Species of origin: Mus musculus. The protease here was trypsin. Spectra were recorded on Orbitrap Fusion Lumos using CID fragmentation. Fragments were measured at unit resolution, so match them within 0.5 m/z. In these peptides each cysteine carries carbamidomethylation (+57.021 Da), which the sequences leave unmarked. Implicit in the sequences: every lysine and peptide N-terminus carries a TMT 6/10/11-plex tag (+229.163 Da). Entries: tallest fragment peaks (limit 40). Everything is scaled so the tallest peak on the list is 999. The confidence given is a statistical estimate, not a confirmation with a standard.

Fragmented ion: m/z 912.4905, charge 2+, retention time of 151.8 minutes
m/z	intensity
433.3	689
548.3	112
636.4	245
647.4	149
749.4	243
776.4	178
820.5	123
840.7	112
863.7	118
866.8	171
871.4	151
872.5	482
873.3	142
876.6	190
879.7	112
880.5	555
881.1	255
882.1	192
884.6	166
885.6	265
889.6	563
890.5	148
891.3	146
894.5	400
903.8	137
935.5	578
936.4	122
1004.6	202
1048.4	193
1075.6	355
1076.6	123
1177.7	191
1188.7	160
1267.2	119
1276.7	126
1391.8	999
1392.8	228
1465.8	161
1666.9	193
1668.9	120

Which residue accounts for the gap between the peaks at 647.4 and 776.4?
A gap of 129.0 fits glutamate (E), residue mass 129.0.

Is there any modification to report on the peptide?
No, none to report.

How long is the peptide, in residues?
Peptide length = 12 residues.

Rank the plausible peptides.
{"ENYIADIEVDGK": 0.99}

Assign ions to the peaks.
433.3 = y2; 548.3 = y3; 636.4 = b3; 647.4 = y4; 749.4 = b4; 776.4 = y5; 820.5 = b5; 889.6 = y6; 890.5 = y6 M+1; 903.8 = p-H2O++; 935.5 = b6; 936.4 = b6 M+1; 1004.6 = y7; 1048.4 = b7; 1075.6 = y8; 1076.6 = y8 M+1; 1177.7 = b8; 1188.7 = y9; 1276.7 = b9; 1391.8 = b10; 1392.8 = b10 M+1; 1465.8 = y11

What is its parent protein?
Rho-related GTP-binding protein RhoC (Rhoc, Q62159), residues 40 to 51.

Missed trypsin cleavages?
No site was missed.

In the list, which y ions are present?
y2, y3, y4, y5, y6, y7, y8, y9 and y11.

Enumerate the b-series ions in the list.
b3, b4, b5, b6, b7, b8, b9 and b10.